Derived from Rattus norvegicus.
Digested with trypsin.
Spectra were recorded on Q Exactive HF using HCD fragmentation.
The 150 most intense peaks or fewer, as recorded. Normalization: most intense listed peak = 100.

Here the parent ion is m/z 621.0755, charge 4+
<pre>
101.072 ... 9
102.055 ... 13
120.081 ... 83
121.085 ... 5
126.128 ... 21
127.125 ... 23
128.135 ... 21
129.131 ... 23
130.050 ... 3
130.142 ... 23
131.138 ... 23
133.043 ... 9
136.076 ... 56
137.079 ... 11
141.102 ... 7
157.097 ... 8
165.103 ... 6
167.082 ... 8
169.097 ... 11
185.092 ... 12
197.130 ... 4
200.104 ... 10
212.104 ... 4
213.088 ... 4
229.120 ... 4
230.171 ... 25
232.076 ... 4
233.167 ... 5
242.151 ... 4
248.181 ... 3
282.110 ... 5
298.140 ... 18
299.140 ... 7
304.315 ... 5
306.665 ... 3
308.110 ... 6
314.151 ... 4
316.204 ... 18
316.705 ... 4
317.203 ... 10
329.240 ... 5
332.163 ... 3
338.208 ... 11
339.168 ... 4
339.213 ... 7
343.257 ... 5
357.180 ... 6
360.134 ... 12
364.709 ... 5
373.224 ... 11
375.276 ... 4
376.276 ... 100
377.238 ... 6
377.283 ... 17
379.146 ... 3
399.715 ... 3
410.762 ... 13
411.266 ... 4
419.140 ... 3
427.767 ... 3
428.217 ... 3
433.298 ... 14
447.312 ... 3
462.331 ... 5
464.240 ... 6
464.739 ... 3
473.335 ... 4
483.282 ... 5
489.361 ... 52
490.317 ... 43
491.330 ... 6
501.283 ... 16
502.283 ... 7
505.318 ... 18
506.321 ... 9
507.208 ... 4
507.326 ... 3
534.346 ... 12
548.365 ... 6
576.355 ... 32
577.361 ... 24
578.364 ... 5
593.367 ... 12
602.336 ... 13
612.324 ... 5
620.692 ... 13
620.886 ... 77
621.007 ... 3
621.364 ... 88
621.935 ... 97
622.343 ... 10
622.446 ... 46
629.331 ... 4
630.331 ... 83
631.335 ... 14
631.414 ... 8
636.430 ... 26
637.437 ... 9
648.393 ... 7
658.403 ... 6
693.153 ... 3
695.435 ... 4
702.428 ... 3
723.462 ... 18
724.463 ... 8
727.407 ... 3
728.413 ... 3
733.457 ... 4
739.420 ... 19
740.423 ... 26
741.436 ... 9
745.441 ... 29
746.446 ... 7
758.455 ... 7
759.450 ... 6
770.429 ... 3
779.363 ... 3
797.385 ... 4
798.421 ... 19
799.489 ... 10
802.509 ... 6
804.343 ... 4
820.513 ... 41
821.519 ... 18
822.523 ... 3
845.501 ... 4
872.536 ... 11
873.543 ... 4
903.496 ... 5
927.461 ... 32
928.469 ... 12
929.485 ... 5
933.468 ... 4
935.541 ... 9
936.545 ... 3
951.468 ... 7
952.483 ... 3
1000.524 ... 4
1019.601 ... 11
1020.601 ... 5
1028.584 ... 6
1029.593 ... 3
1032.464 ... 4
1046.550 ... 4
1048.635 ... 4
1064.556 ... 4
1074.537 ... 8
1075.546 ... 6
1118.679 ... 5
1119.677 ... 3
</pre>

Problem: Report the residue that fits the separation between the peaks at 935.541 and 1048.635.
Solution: A difference of 113.094 is observed; it matches leucine or isoleucine (L/I), residue mass 113.084.

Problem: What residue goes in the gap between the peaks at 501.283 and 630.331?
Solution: The spacing comes out at 129.048. That corresponds to glutamate (E), residue mass 129.043.

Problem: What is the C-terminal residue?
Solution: Lysine (K)

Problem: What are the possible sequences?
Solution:
1. (tmt)-SPSEPAEFC(cam)AQLDPSFIK(tmt) | 99%

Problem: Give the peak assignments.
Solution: 376.276 -> y1, 489.361 -> y2, 636.430 -> y3, 723.462 -> y4, 820.513 -> y5, 410.762 -> y5^2, 935.541 -> y6, 1048.635 -> y7, 501.283 -> b3, 630.331 -> b4, 798.421 -> b6, 927.461 -> b7, 1074.537 -> b8, 802.509 -> y5-H2O, 483.282 -> b3-H2O, 612.324 -> b4-H2O, 602.336 -> a4, 770.429 -> a6, 141.102 -> internal PA-CO, 157.097 -> internal PS-CO, 167.082 -> internal PS-H2O, 169.097 -> internal PA, 185.092 -> internal PS, 200.104 -> internal AQ, 213.088 -> internal DP, 229.120 -> internal LD, 232.076 -> internal C(cam)A, 242.151 -> internal QL, 298.140 -> internal EPA, 308.110 -> internal FC(cam), 314.151 -> internal PSF-H2O, 332.163 -> internal PSF, 357.180 -> internal QLD, 360.134 -> internal C(cam)AQ, 379.146 -> internal FC(cam)A, 428.217 -> internal AQLD, 101.072 -> imm. Q, 102.055 -> imm. E, 120.081 -> imm. F, 133.043 -> imm. C(cam), 230.171 -> whole tag, 126.128 -> tag reporter, 127.125 -> tag reporter, 128.135 -> tag reporter, 129.131 -> tag reporter, 130.142 -> tag reporter, 131.138 -> tag reporter, 121.085 -> imm. F iso1, 377.283 -> y1 iso1, 411.266 -> y5^2 iso1, 502.283 -> b3 iso1, 631.335 -> b4 iso1, 637.437 -> y3 iso1, 724.463 -> y4 iso1, 821.519 -> y5 iso1, 822.523 -> y5 iso2, 928.469 -> b7 iso1, 936.545 -> y6 iso1, 1075.546 -> b8 iso1
Probable second peptide in the scan: (tmt)-LTVDTIFVPNTGK(tmt) (3+), giving 433.298 -> y2, 534.346 -> y3, 648.393 -> y4, 658.403 -> b4, 745.441 -> y5, 759.450 -> b5, 872.536 -> b6, 1019.601 -> b7